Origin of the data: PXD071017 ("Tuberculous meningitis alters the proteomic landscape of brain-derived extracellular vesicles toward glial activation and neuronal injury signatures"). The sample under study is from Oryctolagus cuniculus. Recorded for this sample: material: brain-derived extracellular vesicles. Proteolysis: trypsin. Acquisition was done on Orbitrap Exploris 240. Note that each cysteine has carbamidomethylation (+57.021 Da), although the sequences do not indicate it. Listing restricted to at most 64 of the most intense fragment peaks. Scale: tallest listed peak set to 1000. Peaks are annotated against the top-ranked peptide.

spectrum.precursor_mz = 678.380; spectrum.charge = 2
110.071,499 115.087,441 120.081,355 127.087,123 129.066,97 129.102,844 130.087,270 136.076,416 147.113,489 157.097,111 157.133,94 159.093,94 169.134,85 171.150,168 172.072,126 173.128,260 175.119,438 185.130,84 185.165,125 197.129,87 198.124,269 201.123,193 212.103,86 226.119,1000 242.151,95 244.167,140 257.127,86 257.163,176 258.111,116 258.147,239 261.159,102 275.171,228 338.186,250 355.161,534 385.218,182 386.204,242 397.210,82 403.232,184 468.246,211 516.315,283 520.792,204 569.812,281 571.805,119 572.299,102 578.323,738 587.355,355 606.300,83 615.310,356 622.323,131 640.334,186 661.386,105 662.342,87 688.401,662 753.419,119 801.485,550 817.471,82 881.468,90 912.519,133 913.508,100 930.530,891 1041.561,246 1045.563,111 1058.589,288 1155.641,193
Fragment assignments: 147.113 (y1 +K), 275.171 (y2 +Q), 403.232 (y3 +Q), 516.315 (y4 +L), 587.355 (y5 +A), 688.401 (y6 +T), 801.485 (y7 +L), 930.530 (y8 +E), 1058.589 (y9 +Q), 1155.641 (y10 +P), 578.323 (y10++), 201.123 (b2 +LS), 129.102 (y1-H2O), 130.087 (y1-NH3), 257.163 (y2-H2O), 258.147 (y2-NH3), 385.218 (y3-H2O), 386.204 (y3-NH3), 912.519 (y8-H2O), 913.508 (y8-NH3), 1041.561 (y9-NH3), 520.792 (y9-H2O++), 569.812 (y10-NH3++), 173.128 (a2), 157.133 (internal AL-CO), 185.130 (internal AL), 198.124 (internal PQ-CO), 226.119 (internal PQ), 242.151 (internal LQ), 257.127 (internal QQ), 258.111 (internal QE), 355.161 (internal PQE), 468.246 (internal PQEL), 640.334 (internal PQELTA)
Rank 1: LSPQELTALQQK
Reliability: almost certain, 99%
Monoisotopic mass: 1354.7456 Da | Protein: Actin cross-linking family 7 (MACF1, A0A5F9DUI0) | Protein positions: 3713-3724 | Protein's organism: Oryctolagus cuniculus | Measured neutral mass: 1354.745 Da | Stretches of unproven order: L1-S2